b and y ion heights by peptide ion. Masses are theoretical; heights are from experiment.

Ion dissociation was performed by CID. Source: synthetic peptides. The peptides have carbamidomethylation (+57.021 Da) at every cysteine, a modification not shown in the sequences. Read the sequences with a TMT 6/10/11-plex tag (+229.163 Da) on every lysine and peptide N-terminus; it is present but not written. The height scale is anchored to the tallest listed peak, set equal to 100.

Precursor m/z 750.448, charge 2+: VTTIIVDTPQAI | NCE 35
428.250 | 54 [y4]; 529.298 | 21 [y5]; 531.334 | 4 [b3]; 644.418 | 54 [b4]; 757.502 | 21 [b5]
856.570 | 87 [b6]; 971.597 | 29 [b7]; 1072.645 | 100 [b8]

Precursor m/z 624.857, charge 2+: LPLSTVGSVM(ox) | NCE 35
265.122 | 16 [y2]; 343.254 | 29 [b1]; 352.154 | 8 [y3]; 409.175 | 32 [y4]; 508.244 | 18 [y5]
553.391 | 18 [b3]; 609.291 | 5 [y6]; 640.423 | 8 [b4]; 696.323 | 11 [y7]; 741.471 | 26 [b5]
840.539 | 71 [b6]; 897.561 | 21 [b7]; 906.460 | 34 [y9]; 984.593 | 32 [b8]; 1083.661 | 100 [b9]

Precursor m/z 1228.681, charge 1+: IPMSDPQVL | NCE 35
343.254 | 1 [b1]; 456.282 | 5 [y4]; 571.348 | 3 [b3]; 658.380 | 4 [b4]; 773.406 | 100 [b5]
886.434 | 30 [y8]; 998.518 | 7 [b7]; 1097.586 | 27 [b8]

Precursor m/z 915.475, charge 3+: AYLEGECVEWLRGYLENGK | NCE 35
301.207 | 19 [b1]; 376.276 | 19 [y1]; 395.237 | 1 [y5 2+]; 433.297 | 16 [y2]; 464.271 | 31 [b2]
476.769 | 3 [y6 2+]; 505.279 | 3 [y7 2+]; 547.340 | 30 [y3]; 577.355 | 29 [b3]; 583.330 | 5 [y8 2+]
639.872 | 9 [y9 2+]; 676.383 | 25 [y4]; 706.397 | 48 [b4]; 732.912 | 92 [y10 2+]; 763.419 | 10 [b5]
789.467 | 27 [y5]; 797.433 | 16 [y11 2+]; 846.967 | 8 [y12 2+]; 868.437 | 39 [b12 2+]; 892.461 | 44 [b6]
896.948 | 12 [b13 2+]; 926.982 | 35 [y13 2+]; 952.530 | 9 [y6]; 978.480 | 16 [b14 2+]; 991.504 | 17 [y14 2+]
1009.552 | 51 [y7]; 1020.015 | 100 [y15 2+]; 1035.022 | 9 [b15 2+]; 1052.492 | 18 [b7]; 1084.536 | 49 [y16 2+]
1099.543 | 43 [b16 2+]; 1141.078 | 47 [y17 2+]; 1151.560 | 17 [b8]; 1156.565 | 17 [b17 2+]; 1165.653 | 6 [y8]
1185.075 | 9 [b18 2+]; 1222.609 | 74 [y18 2+]; 1278.737 | 8 [y9]; 1280.603 | 45 [b9]; 1464.816 | 6 [y10]
1466.682 | 6 [b10]; 1579.766 | 4 [b11]; 1593.859 | 3 [y11]; 1735.868 | 3 [b12]

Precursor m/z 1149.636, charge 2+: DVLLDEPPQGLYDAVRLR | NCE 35
345.197 | 5 [b1]; 444.266 | 7 [b2]; 557.350 | 10 [b3]; 614.410 | 22 [y5]; 644.362 | 1 [y11 2+]
670.434 | 9 [b4]; 692.888 | 21 [y12 2+]; 729.437 | 2 [y6]; 757.410 | 13 [y13 2+]; 785.461 | 100 [b5]
814.923 | 1 [y14 2+]; 871.465 | 1 [y15 2+]; 892.500 | 4 [y7]; 914.503 | 49 [b6]; 928.007 | 4 [y16 2+]
977.541 | 80 [y17 2+]; 1005.584 | 3 [y8]; 1011.556 | 2 [b7]; 1062.605 | 8 [y9]; 1108.609 | 5 [b8]
1190.664 | 1 [y10]; 1236.667 | 2 [b9]; 1287.717 | 3 [y11]; 1293.689 | 1 [b10]; 1384.770 | 53 [y12]
1406.773 | 1 [b11]; 1513.812 | 54 [y13]; 1569.836 | 2 [b12]; 1628.839 | 3 [y14]; 1684.863 | 25 [b13]
1741.923 | 1 [y15]; 1954.076 | 2 [y17]